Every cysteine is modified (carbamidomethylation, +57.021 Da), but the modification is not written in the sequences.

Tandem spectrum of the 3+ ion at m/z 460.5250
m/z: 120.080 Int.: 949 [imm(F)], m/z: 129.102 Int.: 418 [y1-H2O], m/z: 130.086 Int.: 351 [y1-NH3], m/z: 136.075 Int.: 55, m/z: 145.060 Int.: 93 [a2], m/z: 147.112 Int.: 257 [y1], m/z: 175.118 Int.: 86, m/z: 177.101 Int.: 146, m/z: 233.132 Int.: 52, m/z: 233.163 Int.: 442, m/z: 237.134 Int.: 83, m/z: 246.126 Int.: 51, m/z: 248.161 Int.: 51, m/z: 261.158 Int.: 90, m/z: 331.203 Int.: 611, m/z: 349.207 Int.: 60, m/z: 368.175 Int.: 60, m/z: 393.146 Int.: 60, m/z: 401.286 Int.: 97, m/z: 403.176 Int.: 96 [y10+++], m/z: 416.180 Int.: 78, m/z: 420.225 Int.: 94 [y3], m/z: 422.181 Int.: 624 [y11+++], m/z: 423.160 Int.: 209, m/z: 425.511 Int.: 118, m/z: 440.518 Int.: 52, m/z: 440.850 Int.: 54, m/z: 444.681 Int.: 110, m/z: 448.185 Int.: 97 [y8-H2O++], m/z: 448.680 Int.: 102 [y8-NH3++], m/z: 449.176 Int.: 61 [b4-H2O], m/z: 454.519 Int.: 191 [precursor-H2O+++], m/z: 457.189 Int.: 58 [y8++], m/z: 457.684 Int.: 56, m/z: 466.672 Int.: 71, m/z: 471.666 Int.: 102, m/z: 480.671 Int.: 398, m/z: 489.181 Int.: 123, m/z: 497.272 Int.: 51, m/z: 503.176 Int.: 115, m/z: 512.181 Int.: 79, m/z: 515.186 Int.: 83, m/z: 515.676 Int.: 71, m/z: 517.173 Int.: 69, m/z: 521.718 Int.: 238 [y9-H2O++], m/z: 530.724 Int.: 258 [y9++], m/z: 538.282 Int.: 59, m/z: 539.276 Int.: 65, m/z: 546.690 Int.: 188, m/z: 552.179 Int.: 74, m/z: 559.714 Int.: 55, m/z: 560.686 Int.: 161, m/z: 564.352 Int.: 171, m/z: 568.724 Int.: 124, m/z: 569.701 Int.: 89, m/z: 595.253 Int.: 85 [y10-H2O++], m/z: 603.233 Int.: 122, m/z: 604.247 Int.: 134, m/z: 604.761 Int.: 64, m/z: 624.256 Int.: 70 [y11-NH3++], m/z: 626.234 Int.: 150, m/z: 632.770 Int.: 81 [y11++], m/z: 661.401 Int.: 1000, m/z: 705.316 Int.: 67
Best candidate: DGFFGVPSDCLK plus a calcium ion in place of two protons (+37.947 Da), site not determined
Estimated probability: 0.40
Could also be: something unlisted, 0.60
Measured neutral mass: 1378.553 Da

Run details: Origin (species): Caenorhabditis elegans. Conditions of this sample: material: embryos; treatment: heat stress (26 °C); extract: GFP-Trap immunoprecipitation. Enzyme: trypsin. Tandem mass spectra were obtained on Orbitrap Exploris 480 by means of HCD fragmentation.